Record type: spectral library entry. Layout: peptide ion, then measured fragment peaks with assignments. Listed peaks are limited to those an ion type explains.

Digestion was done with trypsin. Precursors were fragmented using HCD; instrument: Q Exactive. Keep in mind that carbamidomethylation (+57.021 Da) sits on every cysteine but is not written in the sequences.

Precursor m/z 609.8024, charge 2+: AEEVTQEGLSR
102.056; 0.199 "immonium E"
112.087; 0.027 "immonium R-NH3"
173.093; 0.452 "a2"
175.120; 0.118 "y1"
201.088; 0.681 "b2"
262.152; 0.086 "y2"
312.157; 0.083 "EVT-H2O internal"
330.130; 0.426 "b3"
330.168; 0.146 "EVT internal"
358.160; 0.025 "EEV internal"
359.158; 0.027 "TQE internal"
395.709; 0.023 "y7^2"
401.202; 0.070 "a4"
429.200; 0.084 "b4"
432.258; 0.252 "y4"
543.286; 0.093 "y5-H2O"
561.300; 0.227 "y5"
672.333; 0.029 "y6-NH3"
689.359; 0.314 "y6"
773.380; 0.030 "y7-NH3"
790.406; 1.000 "y7"
889.475; 0.366 "y8"
1000.501; 0.063 "y9-H2O"
1018.517; 0.381 "y9"
Est. probability: 99%

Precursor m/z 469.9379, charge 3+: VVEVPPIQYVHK
101.072; 0.022 "immonium Q"
101.108; 0.011 "immonium K"
102.056; 0.014 "immonium E"
110.072; 0.110 "immonium H"
129.103; 0.105 "y1-H2O"
130.087; 0.074 "y1-NH3"
136.076; 0.058 "immonium Y"
147.113; 0.160 "y1"
169.134; 0.039 "VP-CO internal"
171.149; 0.687 "a2"
183.149; 0.046 "PI-CO internal"
197.128; 0.045 "VP internal"
199.144; 0.248 "b2"
201.124; 0.261 "VE-CO internal"
211.108; 0.015 "VE-H2O internal"
211.144; 0.030 "PI internal"
229.118; 0.222 "VE internal"
237.136; 0.013 "VH internal"
242.150; 0.068 "IQ internal"
266.161; 0.063 "y2-H2O"
284.172; 0.122 "y2"
308.197; 0.032 "PPI internal"
328.186; 0.119 "b3"
339.204; 0.010 "PIQ internal"
383.240; 0.029 "y3"
425.239; 0.036 "VEVP internal"
436.257; 0.036 "PPIQ internal"
442.753; 0.127 "y7^2"
491.280; 1.000 "y8^2"
502.266; 0.011 "PIQY internal"
524.309; 0.050 "b5"
546.303; 0.063 "y4"
621.360; 0.028 "b6"
657.331; 0.057 "y5-NH3"
674.363; 0.090 "y5"
698.384; 0.102 "PPIQYV internal"
738.391; 0.015 "PIQYVH internal"
787.447; 0.048 "y6"
884.500; 0.250 "y7"
981.554; 0.264 "y8"
Est. probability: 99%

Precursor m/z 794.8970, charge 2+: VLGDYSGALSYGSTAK
129.102; 0.069 "y1-H2O"
130.086; 0.050 "y1-NH3"
136.076; 0.271 "immonium Y"
147.113; 0.087 "y1"
171.112; 0.047 "LG internal"
185.165; 1.000 "a2"
213.160; 0.481 "b2"
218.148; 0.058 "y2"
223.106; 0.025 "YS-CO internal"
251.103; 0.073 "YS internal"
270.182; 0.104 "b3"
286.140; 0.210 "LGD internal"
308.124; 0.021 "YSG internal"
319.196; 0.060 "y3"
336.117; 0.068 "GDY internal"
385.208; 0.168 "b4"
406.226; 0.066 "y4"
421.210; 0.082 "LSYG internal"
463.253; 0.203 "y5"
626.314; 0.168 "y6"
680.314; 0.069 "y14-NH3^2"
695.334; 0.023 "y7-H2O"
713.348; 0.391 "y7"
736.847; 0.018 "y15-NH3^2"
745.353; 0.043 "y15^2"
763.364; 0.039 "b8"
826.431; 0.303 "y8"
897.471; 0.096 "y9"
954.491; 0.497 "y10"
1041.522; 0.630 "y11"
1204.582; 0.296 "y12"
1319.618; 0.090 "y13"
1359.612; 0.017 "y14-NH3"
1376.634; 0.629 "y14"
1489.706; 0.038 "y15"
Est. probability: 99%

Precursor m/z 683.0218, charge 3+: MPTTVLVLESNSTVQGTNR
101.072; 0.254 "immonium Q"
102.055; 0.260 "immonium E"
104.054; 0.356 "immonium M"
175.119; 0.536 "y1"
447.232; 0.598 "y4"
558.268; 0.091 "y5-NH3"
575.289; 1.000 "y5"
643.357; 0.318 "b6"
674.361; 0.547 "y6"
742.422; 0.331 "b7"
775.409; 0.426 "y7"
862.435; 0.262 "y8"
976.476; 0.157 "y9"
984.556; 0.166 "b9"
1063.515; 0.260 "y10"
Est. probability: 99%

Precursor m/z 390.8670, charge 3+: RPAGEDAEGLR
102.056; 0.643 "immonium E"
158.092; 0.188 "y1-NH3"
175.119; 1.000 "y1"
254.162; 0.208 "b2"
288.202; 0.063 "y2"
325.197; 0.169 "b3"
345.225; 0.906 "y3"
382.218; 0.260 "b4"
456.260; 0.212 "y4-H2O"
474.268; 0.703 "y4"
511.262; 0.374 "b5"
545.309; 0.241 "y5"
626.290; 0.975 "b6"
660.328; 0.151 "y6"
697.330; 0.216 "b7"
Est. probability: 99%